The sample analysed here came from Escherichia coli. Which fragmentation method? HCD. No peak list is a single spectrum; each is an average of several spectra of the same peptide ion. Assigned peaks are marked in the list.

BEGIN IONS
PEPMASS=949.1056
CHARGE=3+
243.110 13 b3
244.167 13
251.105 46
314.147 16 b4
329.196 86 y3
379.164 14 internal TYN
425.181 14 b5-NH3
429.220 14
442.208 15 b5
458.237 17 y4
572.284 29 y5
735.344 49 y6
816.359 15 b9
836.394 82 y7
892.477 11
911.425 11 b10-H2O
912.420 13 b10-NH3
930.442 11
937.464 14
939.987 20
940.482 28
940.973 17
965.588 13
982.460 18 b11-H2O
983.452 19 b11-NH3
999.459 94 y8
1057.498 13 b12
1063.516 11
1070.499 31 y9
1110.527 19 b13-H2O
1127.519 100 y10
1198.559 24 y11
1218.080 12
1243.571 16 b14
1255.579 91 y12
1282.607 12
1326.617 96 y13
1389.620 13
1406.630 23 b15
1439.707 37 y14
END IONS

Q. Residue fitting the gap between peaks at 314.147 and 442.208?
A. The residue mass of glutamine (Q) is 128.059, which matches the gap of 128.061.

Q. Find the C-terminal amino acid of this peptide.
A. It is arginine (R).

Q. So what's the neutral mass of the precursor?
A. The m/z less the proton mass (1.00728), all multiplied by 3, is 2844.295 Da.

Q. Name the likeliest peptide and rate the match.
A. AGNAQTTGDLAGAN[Deamidated]YIAGAGAYTYNEPGR, confident